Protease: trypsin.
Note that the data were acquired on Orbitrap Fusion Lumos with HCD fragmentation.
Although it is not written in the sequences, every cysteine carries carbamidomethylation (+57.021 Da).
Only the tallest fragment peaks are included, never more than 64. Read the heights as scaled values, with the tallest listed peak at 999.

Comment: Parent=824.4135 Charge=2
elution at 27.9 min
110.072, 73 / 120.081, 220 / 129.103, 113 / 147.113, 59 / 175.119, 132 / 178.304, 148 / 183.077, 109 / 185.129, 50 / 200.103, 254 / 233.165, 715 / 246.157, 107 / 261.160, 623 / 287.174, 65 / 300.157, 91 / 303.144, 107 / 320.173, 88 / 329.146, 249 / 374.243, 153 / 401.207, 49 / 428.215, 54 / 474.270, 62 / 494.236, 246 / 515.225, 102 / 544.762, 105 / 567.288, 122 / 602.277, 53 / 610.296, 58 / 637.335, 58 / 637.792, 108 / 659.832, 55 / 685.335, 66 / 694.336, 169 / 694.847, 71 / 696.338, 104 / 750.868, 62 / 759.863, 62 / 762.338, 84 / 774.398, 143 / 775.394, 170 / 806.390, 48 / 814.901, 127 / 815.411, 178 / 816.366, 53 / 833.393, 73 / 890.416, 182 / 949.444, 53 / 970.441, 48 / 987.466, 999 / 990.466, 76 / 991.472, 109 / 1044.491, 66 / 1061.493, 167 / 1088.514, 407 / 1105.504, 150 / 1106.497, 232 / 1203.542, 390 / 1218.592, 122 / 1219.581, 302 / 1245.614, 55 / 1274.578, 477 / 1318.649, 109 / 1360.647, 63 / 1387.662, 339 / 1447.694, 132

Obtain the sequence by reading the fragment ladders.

Since the precursor at m/z 824.4135 has charge 2+, its neutral mass is 1646.812 Da.

y series, read from the C-terminus, beginning at water plus a proton (19.018):
y1 175.119: +156.101 = R
y? 567.288: +392.169 = an open gap
y? 696.338: +129.050 = E
y? 833.393: +137.055 = H
y? 890.416: +57.023 = G
y? 987.466: +97.050 = P
y? 1088.514: +101.048 = T
y? 1203.542: +115.028 = D
y? 1274.578: +71.036 = A
y? 1387.662: +113.084 = L/I
MH+ - last y ion: 260.16 = perhaps F + L/I (order unknown)

b ladder as read from the N-terminus, with a proton (1.007) as the base:
b2 261.160: +260.153 = perhaps F + L/I (order unknown)
b3 374.243: +113.083 = L/I

Partial sequence: <gap 260.153>LADTPGHE<gap 392.169>R. Mass does not tell L from I, so L stands for either.

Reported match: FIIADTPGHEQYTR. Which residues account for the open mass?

The gap of 260.153 is FI, calculated 260.152.
The gap of 392.169 is QYT, calculated 392.170.
Calculated mass 1646.805 Da; observed 1646.812 Da.

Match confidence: 0.99
Marked peaks: 110.07 is immonium H; 120.08 is immonium F; 175.12 is y1; 185.13 is internal IA; 233.17 is a2; 261.16 is b2; 300.16 is internal IAD; 374.24 is b3; 401.21 is internal IADT; 494.24 is y8^2; 544.76 is y9^2; 567.29 is y4; 602.28 is y10^2; 637.79 is y11^2; 685.34 is y12-18^2; 694.34 is y12^2; 696.34 is y5; 815.41 is p-18^2; 816.37 is y6-17; 833.39 is y6; 890.42 is y7; 970.44 is y8-17; 987.47 is y8; 1088.51 is y9; 1203.54 is y10; 1274.58 is y11; 1387.66 is y12